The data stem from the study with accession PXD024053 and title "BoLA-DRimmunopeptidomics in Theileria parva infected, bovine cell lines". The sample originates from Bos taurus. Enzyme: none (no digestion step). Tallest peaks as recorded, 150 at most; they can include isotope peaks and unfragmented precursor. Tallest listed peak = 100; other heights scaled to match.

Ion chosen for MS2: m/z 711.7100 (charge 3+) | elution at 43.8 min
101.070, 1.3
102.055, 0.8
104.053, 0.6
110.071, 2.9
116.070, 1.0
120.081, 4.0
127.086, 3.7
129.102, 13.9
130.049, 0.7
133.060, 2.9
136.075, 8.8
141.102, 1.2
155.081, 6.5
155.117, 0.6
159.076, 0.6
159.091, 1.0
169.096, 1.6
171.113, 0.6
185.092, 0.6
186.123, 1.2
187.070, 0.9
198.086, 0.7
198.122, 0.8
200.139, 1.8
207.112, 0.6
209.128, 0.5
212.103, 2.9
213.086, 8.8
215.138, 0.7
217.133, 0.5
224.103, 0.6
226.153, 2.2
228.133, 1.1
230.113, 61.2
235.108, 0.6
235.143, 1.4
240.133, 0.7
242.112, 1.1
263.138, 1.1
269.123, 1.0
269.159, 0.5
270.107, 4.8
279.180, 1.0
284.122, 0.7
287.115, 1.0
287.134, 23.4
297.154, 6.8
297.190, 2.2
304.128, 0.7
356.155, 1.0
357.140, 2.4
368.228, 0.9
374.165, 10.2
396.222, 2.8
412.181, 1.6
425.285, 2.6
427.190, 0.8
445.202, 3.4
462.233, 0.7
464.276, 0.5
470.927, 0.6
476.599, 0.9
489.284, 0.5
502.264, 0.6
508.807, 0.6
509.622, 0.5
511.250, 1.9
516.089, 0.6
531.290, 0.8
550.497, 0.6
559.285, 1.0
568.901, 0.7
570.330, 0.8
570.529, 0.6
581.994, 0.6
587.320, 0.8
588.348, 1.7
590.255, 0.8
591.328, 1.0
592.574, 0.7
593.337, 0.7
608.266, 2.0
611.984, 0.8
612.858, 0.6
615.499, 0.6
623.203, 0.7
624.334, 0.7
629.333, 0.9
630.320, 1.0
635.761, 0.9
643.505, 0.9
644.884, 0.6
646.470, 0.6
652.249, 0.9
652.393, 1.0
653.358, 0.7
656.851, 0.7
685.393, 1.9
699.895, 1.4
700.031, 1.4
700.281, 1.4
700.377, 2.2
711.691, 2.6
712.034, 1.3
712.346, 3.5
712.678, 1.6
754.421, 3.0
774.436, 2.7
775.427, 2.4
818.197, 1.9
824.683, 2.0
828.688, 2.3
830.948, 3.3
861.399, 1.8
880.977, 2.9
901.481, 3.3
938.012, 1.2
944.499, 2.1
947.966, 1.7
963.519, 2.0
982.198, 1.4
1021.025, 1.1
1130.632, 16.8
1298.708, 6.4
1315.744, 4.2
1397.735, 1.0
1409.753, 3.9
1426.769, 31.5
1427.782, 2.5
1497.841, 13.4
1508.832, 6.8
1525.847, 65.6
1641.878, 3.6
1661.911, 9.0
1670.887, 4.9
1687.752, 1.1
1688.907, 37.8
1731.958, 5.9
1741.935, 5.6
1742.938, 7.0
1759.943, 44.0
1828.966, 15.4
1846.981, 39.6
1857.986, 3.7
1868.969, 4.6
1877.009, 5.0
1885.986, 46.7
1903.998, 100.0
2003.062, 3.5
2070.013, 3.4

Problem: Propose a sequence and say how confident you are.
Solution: KPAKYWKLDPAQVYASGPN
How sure: 99%
Alternatives: none close

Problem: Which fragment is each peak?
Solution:
101.070: imm Q
127.086: internal-GP-CO
133.060: y1
136.075: imm Y
141.102: internal-PA-CO
155.081: internal-GP
159.076: internal-AS
159.091: imm W
169.096: internal-PA
200.139: internal-AK
207.112: internal-YA-CO
209.128: b2-NH3
212.103: y2-H2O
213.086: y2-NH3
224.103: internal-SGP-H2O
226.153: b2
228.133: internal-QV
230.113: y2
235.108: internal-YA
235.143: internal-VY-CO
242.112: internal-SGP
263.138: internal-VY
269.123: y3-H2O
270.107: y3-NH3
279.180: b3-H2O
284.122: internal-DPA
287.134: y3
297.154: internal-PAQ
297.190: b3
356.155: y4-H2O
357.140: y4-NH3
374.165: y4
396.222: internal-PAQV
412.181: internal-DPAQ
425.285: b4
427.190: y5-H2O
445.202: y5
462.233: internal-AQVY
559.285: internal-PAQVY
588.348: b5
590.255: y6-H2O
591.328: internal-YWKL
608.266: y6
630.320: internal-PAQVYA
754.421: b13-H2O++
1130.632: b9
1298.708: b11
1409.753: b12-NH3
1426.769: b12
1427.782: b12 13C
1508.832: b13-NH3
1525.847: b13
1670.887: b14-H2O
1688.907: b14
1731.958: a15
1741.935: b15-H2O
1742.938: b15-H2O 13C
1759.943: b15
1828.966: b16-H2O
1846.981: b16
1885.986: b17-H2O
1903.998: b17